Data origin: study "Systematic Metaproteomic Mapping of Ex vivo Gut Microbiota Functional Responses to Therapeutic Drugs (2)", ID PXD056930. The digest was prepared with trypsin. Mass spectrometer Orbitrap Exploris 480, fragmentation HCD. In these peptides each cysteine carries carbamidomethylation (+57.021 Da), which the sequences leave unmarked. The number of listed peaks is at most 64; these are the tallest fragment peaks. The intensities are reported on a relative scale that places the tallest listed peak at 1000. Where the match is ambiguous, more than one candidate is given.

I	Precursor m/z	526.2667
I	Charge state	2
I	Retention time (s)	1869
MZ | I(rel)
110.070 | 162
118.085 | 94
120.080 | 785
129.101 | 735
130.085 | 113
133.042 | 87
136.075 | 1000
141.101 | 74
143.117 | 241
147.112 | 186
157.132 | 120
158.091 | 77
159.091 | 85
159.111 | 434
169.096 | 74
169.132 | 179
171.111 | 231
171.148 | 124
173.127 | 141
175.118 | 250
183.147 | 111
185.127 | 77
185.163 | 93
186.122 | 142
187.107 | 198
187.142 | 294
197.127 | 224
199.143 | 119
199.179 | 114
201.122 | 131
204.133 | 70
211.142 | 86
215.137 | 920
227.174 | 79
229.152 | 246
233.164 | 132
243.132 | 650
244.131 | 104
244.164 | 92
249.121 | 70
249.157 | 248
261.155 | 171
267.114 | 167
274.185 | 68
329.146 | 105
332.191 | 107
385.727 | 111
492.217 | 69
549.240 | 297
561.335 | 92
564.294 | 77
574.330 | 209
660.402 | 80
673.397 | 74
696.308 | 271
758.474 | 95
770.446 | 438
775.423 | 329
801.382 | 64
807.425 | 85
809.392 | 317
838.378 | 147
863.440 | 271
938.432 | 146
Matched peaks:
m/z 204.133: y2
m/z 261.155: y3
m/z 332.191: y4
m/z 492.217: y5
m/z 549.240: y6
m/z 696.308: y7
m/z 809.392: y8
m/z 938.432: y9
m/z 243.132: b2
m/z 186.122: y2-H2O
m/z 187.107: y2-NH3
m/z 244.131: y3-NH3
m/z 215.137: a2
m/z 120.080: imm. F
m/z 133.042: imm. C(cam)
Candidates:
  IELFGCAGKG, probability 99%
Chemical formula: C46H74N12O14S; Mass error: +1.9 ppm; Backbone bonds with an ion: 8 of 9; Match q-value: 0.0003; Precursor neutral mass: 1050.519 Da; Residues whose order the peaks leave open: K9-G10